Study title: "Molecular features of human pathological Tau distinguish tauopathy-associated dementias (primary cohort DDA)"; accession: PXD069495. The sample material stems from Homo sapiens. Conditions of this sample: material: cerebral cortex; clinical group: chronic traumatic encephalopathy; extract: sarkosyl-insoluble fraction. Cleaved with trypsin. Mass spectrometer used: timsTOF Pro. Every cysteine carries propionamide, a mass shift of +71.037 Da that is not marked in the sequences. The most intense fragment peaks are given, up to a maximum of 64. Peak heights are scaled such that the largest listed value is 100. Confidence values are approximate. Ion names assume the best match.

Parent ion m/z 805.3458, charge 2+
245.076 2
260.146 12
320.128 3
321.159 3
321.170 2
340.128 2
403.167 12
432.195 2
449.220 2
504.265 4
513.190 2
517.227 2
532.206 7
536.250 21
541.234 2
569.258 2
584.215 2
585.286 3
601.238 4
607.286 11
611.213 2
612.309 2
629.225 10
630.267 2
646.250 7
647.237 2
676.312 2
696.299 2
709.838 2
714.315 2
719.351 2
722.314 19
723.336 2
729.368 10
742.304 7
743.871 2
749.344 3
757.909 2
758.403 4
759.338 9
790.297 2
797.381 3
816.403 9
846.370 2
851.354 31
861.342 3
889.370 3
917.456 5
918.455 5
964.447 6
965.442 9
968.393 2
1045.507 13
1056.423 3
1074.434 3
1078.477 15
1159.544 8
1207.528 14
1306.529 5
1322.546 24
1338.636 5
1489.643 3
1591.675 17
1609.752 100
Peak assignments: DE internal at 245.08, a2 at 260.15, y2 at 321.16, b3 at 403.17, y3-NH3 at 432.20, y3 at 449.22, b4 at 532.21, y4 at 536.25, y5 at 607.29, b5-NH3 at 629.23, b5 at 646.25, y6 at 722.31, b6-NH3 at 742.30, b6 at 759.34, y7 at 851.35, y8 at 964.45, b9-H2O at 1056.42, b9 at 1074.43, y9 at 1078.48, y10 at 1207.53, y11 at 1322.55
Likeliest peptide: CLDENLEDASQCK
Confidence: 99%
Elemental formula: C63H104N18O27S2
Calculated monoisotopic mass: 1608.6760 Da
Mass error: +0.7 ppm
Intensity explained: 46%
Bonds covered: 10 of 12
Protein's organism: Homo sapiens
Neutral mass: 1608.677 Da
Order not fixed by the main ion series: C1-L2, C12-K13